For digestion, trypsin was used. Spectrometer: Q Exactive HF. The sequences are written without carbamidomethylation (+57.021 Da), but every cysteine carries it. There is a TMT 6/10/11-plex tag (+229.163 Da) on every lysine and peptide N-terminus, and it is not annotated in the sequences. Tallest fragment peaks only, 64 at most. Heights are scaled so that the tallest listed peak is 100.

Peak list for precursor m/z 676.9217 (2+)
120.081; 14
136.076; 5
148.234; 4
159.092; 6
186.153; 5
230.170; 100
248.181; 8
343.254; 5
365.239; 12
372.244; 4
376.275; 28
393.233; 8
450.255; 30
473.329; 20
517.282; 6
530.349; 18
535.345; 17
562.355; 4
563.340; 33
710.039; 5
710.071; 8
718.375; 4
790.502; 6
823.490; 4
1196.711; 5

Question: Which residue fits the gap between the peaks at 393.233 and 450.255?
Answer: The residue matching the gap of 57.022 is glycine (G), residue mass 57.021.

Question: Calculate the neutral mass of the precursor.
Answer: Using (m/z − 1.00728) × 2, the mass is 1351.829 Da.

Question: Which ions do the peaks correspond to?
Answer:
| m/z | ion |
|---|---|
| 230.170 | tag ion |
| 563.340 | b3 |
| 450.255 | b2 |
| 376.275 | y1 |
| 473.329 | y2 |
| 530.349 | y3 |
| 535.345 | a3 |
| 120.081 | immonium F |
| 365.239 | a1 |
| 393.233 | b1 |
| 790.502 | y5 |
| 136.076 | immonium Y |
| 823.490 | b5 |

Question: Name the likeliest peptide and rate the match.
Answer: YGILFGPK (confidence 0.99)

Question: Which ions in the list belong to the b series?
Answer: b1, b2, b3 and b5.

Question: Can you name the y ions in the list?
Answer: y1, y2, y3 and y5.